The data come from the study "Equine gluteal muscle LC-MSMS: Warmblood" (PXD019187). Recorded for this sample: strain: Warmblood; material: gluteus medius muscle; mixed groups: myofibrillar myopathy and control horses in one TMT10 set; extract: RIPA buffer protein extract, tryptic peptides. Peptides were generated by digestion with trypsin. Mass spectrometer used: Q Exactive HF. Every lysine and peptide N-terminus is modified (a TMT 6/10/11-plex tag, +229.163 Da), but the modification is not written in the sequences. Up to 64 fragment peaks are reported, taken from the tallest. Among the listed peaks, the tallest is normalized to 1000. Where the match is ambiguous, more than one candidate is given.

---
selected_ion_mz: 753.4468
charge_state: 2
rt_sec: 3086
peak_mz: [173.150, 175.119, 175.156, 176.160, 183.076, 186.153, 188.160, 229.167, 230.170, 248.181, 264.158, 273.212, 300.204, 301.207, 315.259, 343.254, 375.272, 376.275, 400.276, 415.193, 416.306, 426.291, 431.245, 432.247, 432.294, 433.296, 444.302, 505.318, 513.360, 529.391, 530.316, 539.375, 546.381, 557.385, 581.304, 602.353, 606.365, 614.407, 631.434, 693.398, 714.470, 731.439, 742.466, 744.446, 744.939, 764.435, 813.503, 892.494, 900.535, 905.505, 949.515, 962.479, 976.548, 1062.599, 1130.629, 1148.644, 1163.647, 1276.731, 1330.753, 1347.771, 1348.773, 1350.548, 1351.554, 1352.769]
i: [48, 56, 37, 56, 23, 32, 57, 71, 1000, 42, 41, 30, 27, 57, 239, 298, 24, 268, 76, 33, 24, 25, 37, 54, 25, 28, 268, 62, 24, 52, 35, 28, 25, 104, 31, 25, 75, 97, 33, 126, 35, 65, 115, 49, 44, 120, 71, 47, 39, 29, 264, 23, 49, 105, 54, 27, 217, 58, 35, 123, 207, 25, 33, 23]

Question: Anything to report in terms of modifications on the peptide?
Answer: None to report.

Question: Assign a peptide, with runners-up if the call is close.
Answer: ITIGQASTEK (confidence 0.99)

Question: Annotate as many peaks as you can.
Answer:
mz,ion
230.170,cleaved tag
315.259,a1
343.254,b1
376.275,y1
416.306,a2
426.291,b2-H2O
444.302,b2
505.318,y2
529.391,a3
539.375,b3-H2O
557.385,b3
606.365,y3
614.407,b4
693.398,y4
714.470,a5
742.466,b5
744.446,precursor-H2O(2+)
744.939,precursor-NH3(2+)
764.435,y5
813.503,b6
892.494,y6
900.535,b7
949.515,y7
1062.599,y8
1130.629,b9
1163.647,y9

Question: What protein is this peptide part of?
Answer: C-1-tetrahydrofolate synthase, cytoplasmic (MTHFD1, A0A9L0SVF2), residues 544 to 553.